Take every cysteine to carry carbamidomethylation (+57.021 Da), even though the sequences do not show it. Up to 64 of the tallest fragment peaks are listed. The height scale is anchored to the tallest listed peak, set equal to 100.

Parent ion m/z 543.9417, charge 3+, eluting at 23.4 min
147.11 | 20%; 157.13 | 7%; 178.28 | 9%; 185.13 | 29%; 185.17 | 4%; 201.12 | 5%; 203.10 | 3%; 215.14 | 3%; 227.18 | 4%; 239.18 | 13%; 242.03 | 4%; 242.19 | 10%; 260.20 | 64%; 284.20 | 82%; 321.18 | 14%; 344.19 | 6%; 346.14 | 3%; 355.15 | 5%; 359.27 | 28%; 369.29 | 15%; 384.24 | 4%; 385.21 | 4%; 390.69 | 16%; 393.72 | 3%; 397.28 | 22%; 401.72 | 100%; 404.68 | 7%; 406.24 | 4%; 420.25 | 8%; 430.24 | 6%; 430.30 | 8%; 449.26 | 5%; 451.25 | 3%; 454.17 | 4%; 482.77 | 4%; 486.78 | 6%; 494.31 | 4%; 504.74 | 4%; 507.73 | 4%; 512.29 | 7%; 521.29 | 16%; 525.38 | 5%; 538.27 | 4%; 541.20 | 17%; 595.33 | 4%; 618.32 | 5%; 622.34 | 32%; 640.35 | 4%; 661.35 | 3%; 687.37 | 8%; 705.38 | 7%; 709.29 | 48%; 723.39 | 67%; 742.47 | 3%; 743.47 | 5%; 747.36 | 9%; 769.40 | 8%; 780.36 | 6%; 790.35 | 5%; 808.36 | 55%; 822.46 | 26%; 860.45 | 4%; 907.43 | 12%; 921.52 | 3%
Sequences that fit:
1) SDNHSPAVVTTTVSSK (confidence 99%)
Modified residues: none; Theoretical neutral mass: 1628.8006 Da; Precursor mass error: +1.6 ppm; Cleavages seen: 10 of 15; From protein: Ankyrin repeat domain-containing protein 17 (ANKRD17, O75179); Species: Homo sapiens; Stretches of unproven order: S1-H4, P6-A7
Ion assignments:
y1: 147.11
y3: 321.18
y4: 420.25
y5: 521.29
y6: 622.34
y7: 723.39
y8: 822.46
y9: 921.52
b4: 454.17
b5: 541.20
b7: 709.29
b7++: 355.15
b8: 808.36
b8++: 404.68
b9: 907.43
b10++: 504.74
y7-H2O: 705.38
b7-H2O++: 346.14
b8-H2O: 790.35
a8: 780.36
Looks chimeric with: RNLQQELETQNQK (3+, m/z 543.62): b3 384.24, b4 512.29, y5 618.32, b5 640.35, y6 747.36, b6 769.40, y7 860.45

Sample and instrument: Species in the dataset: Homo sapiens and Mus musculus. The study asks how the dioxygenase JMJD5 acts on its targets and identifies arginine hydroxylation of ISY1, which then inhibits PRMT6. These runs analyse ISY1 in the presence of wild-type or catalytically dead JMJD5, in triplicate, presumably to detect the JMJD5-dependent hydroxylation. Experimental condition: genotype: JMJD5 wild type. Digestion enzyme: trypsin. Mass spectrometer Orbitrap Fusion Lumos, fragmentation HCD.